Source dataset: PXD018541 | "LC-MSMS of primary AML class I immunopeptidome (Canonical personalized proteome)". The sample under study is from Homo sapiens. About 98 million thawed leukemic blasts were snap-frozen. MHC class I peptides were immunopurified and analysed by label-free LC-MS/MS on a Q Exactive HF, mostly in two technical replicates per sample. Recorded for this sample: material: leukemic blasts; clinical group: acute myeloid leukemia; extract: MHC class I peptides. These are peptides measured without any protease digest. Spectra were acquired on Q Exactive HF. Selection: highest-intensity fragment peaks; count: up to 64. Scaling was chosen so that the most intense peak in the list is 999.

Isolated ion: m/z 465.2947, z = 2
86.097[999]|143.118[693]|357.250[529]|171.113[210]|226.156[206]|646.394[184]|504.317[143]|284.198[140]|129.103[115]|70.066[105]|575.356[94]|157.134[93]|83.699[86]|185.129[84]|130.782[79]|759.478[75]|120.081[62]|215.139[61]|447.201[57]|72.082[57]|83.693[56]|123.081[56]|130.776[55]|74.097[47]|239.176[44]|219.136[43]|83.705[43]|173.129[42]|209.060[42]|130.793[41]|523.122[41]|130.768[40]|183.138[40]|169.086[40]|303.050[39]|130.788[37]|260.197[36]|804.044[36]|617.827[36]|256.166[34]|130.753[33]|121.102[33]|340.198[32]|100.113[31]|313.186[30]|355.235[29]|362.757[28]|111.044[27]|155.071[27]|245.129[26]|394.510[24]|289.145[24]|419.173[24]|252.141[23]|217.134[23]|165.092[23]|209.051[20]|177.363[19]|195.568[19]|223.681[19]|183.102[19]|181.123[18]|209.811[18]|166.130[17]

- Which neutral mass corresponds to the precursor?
  928.575 Da; that is (m/z − 1.00728) times 2.

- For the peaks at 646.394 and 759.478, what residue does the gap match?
  The interval measures 113.084 and matches leucine or isoleucine (L/I), residue mass 113.084.

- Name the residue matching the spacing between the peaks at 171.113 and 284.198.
  Delta = 113.085; match: leucine or isoleucine (L/I) (residue mass 113.084).

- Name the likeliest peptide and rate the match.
  GLLAAFPKL (confidence 99%)

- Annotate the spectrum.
  imm. P (70.066) | imm. L/I (86.097) | imm. F (120.081) | a2 (143.118) | internal-LA-28 (157.134) | b2 (171.113) | internal-LA (185.129) | internal-FP-28 (217.134) | internal-PK (226.156) | internal-FP (245.129) | internal-LAA (256.166) | y2 (260.197) | b3 (284.198) | b4 (355.235) | y3 (357.250) | y4 (504.317) | y5 (575.356) | y6 (646.394) | y7 (759.478)

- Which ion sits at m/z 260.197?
  m/z 260.197 is y2: the last 2 residues (KL), charge 1+.

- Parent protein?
  Coatomer subunit delta (ARCN1, P48444), residues 31 to 39.